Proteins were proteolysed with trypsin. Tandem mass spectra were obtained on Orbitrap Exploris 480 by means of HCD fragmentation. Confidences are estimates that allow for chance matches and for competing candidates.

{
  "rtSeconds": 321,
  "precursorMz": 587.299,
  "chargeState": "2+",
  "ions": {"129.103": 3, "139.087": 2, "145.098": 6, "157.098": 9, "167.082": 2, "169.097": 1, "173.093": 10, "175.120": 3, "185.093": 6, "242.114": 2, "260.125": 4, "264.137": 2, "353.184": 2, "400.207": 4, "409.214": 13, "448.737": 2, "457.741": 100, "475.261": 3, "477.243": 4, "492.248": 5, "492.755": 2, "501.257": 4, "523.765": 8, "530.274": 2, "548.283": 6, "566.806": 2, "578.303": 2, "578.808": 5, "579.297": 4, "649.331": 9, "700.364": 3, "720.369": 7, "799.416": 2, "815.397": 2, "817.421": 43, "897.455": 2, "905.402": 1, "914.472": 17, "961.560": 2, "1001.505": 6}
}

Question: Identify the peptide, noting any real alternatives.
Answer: TASPPATAGSGTR
Match probability: 99%

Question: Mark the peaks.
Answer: 457.741 y10²⁺ | 817.421 y9 | 914.472 y10 | 409.214 y9²⁺ | 173.093 b2 | 157.098 internal SP-CO | 649.331 y7 | 720.369 y8 | 185.093 internal SP | 1001.505 y11 | 548.283 y6 | 145.098 a2 | 492.248 y11-H2O²⁺ | 400.207 y9-H2O²⁺ | 477.243 y5 | 501.257 y11²⁺ | 260.125 b3 | 175.120 y1 | 448.737 y10-H2O²⁺ | 530.274 y6-H2O | 242.114 b3-H2O | 799.416 y9-H2O | 353.184 internal ASPP | 167.082 internal SP-H2O | 897.455 y10-NH3 | 169.097 internal PA

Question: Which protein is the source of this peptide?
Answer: UvrABC system protein B (uvrB, A0A8S0XAC8), residues 682 to 694.

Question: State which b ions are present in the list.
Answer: b2 and b3.

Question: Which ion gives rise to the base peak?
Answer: The peak at m/z 457.741 belongs to y10²⁺, i.e. the last 10 residues (PPATAGSGTR), charge 2+.

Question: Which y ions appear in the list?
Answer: y1, y5, y6, y7, y8, y9, y10 and y11.